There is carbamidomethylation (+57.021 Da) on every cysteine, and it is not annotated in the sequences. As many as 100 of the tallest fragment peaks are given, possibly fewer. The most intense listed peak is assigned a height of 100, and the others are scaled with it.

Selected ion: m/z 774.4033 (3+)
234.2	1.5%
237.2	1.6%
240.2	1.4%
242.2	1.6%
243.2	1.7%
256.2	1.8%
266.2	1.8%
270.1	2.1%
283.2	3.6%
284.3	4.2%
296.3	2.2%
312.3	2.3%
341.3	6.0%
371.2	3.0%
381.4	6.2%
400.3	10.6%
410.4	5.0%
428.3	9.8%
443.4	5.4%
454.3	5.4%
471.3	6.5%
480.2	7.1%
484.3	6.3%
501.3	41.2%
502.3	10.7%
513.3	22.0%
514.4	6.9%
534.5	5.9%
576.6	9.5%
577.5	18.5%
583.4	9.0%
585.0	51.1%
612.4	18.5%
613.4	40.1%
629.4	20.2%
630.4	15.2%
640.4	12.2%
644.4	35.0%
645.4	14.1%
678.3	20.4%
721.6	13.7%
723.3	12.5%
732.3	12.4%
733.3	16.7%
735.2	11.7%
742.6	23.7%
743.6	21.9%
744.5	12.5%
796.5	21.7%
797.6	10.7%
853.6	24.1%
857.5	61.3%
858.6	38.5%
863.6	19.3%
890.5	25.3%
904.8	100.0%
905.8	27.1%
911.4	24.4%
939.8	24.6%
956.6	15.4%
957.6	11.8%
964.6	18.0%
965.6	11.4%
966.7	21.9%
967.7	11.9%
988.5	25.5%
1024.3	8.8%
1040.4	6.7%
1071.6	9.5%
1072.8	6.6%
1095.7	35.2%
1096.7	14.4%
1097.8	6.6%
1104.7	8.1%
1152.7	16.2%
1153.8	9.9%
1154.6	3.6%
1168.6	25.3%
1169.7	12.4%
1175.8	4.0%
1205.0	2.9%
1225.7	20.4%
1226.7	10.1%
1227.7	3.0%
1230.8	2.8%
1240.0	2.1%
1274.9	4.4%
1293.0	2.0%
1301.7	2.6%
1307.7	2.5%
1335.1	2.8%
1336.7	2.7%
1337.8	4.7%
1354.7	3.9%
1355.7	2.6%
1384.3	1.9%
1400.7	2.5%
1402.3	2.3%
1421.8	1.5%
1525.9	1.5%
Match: IKGDVPSVGLEGPDVDLQ[+0.9840]GPEAK
ID confidence: 45%
Other possibilities: IKGDVPSVGLEGPDVDLQGPEAK at M+1 25%
Deamidation and a 13C precursor both add about 1 Da.
Fragment assignments, taking the likeliest candidate: y5 501.3 | y5 M+1 502.3 | b5 513.3 | b5 M+1 514.4 | y6-H2O 612.4 | y6-NH3 or y12^2+ 613.4 | y6 630.4 | y13^2+ 678.3 | y14^2+ 735.2 | b8 796.5 | b8 M+1 797.6 | b9 853.6 | y18^2+ 904.8 | b18^2+ 911.4 | b19^2+ 939.8 | b10 966.7 | b10 M+1 967.7 | b11 1095.7 | b11 M+1 1096.7 | y22^2+ 1104.7 | b12 1152.7 | b12 M+1 1153.8 | y13-H2O 1337.8 | y15 1525.9

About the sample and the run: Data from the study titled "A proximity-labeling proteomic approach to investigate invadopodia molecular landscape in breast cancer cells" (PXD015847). organism=Homo sapiens. The peptides result from digestion with trypsin. The measurements were made on LTQ Orbitrap Velos. The fragment scans are low resolution (about ±0.5 m/z).